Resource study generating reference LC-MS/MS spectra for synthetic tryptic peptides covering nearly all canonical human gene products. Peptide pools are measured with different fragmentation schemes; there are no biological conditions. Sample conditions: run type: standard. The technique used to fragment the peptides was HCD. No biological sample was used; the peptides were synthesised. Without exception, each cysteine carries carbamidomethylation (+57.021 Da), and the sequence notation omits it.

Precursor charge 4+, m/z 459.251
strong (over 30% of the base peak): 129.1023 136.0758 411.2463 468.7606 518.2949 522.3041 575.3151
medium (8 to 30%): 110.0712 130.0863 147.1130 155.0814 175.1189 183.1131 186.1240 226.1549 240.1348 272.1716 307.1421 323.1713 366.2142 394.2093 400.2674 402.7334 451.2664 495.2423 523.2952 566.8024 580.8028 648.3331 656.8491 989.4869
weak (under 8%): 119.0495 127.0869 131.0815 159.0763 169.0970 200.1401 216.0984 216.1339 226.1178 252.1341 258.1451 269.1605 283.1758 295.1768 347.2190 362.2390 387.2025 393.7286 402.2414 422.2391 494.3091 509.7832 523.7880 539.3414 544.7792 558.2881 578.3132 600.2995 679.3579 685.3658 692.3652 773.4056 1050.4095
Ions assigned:
- 175.1189: y1
- 272.1716: y2
- 400.2674: y3
- 347.2190: y5 2+
- 411.2463: y6 2+
- 468.7606: y7 2+
- 518.2949: y8 2+
- 575.3151: y9 2+
- 656.8491: y10 2+
- 692.3652: y11 2+
- 226.1549: b2
- 283.1758: b3
- 451.2664: b5
- 522.3041: b6
- 685.3658: b7
- 539.3414: y4-NH3
- 402.7334: y6-NH3 2+
- 509.7832: y8-NH3 2+
- 566.8024: y9-NH3 2+
- 648.3331: y10-NH3 2+
- 773.4056: b14-NH3 2+
- 494.3091: a6
- 127.0869: int PG-CO
- 155.0814: int PG
- 169.0970: int PA
- 226.1178: int GPA
- 240.1348: int PAA
- 252.1341: int PGP
- 323.1713: int PGPA
- 394.2093: int PGPAA
- 110.0712: immonium H
- 136.0758: immonium Y
Best hit: KPGPAAYNVDQHRKPR, 99%
Chemical formula: C80H128N28O22; Calculated monoisotopic mass: 1832.9758 Da; Explained intensity: 66%; Cleavages seen: 12 of 15; Observed mass: 1832.975 Da; Residues whose order the peaks leave open: K1-P2, P4-A5, H12-R13